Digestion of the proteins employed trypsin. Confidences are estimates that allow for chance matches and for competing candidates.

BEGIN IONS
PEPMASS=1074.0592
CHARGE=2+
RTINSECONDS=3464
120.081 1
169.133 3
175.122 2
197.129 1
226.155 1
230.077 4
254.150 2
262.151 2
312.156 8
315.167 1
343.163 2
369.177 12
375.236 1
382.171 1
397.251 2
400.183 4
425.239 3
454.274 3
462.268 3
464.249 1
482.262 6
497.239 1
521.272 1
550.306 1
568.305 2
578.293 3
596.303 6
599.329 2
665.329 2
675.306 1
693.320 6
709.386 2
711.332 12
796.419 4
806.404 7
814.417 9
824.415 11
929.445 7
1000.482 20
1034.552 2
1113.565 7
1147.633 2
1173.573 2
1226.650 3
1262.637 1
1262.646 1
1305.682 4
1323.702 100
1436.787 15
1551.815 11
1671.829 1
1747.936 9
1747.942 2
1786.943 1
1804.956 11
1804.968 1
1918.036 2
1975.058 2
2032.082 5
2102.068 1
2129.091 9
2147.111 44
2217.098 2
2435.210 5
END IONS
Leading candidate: DGGLGPVDIPLIADTNHSLSR
Estimated confidence: high
Other possibilities: -
Modifications: none; Elemental formula: C92H151N27O32; Calculated monoisotopic mass: 2146.1018 Da; Backbone bonds with an ion: 19 of 20; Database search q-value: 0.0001; Measured neutral mass: 2146.104 Da; Order taken from the database: T15-N16
Identified fragments: 169.133 [PV-CO internal]; 175.122 [y1]; 197.129 [PV internal]; 230.077 [b3]; 254.150 [GPV internal]; 262.151 [y2]; 312.156 [PVD internal]; 315.167 [a4]; 343.163 [b4]; 369.177 [GPVD internal]; 375.236 [y3]; 382.171 [b5-H2O]; 400.183 [b5]; 425.239 [PVDI internal]; 462.268 [y4]; 497.239 [b6]; 568.305 [a7]; 578.293 [b7-H2O]; 596.303 [b7]; 599.329 [y5]; 693.320 [b8-H2O]; 711.332 [b8]; 796.419 [a9]; 806.404 [b9-H2O]; 814.417 [y7]; 824.415 [b9]; 929.445 [y8]; 1000.482 [y9]; 1034.552 [b11]; 1113.565 [y10]; 1147.633 [b12]; 1226.650 [y11]; 1305.682 [y12-H2O]; 1323.702 [y12]; 1436.787 [y13]; 1551.815 [y14]; 1747.936 [y16]; 1786.943 [y17-H2O]; 1804.956 [y17]; 1918.036 [y18]; 1975.058 [y19]; 2032.082 [y20]; 2147.111 [p]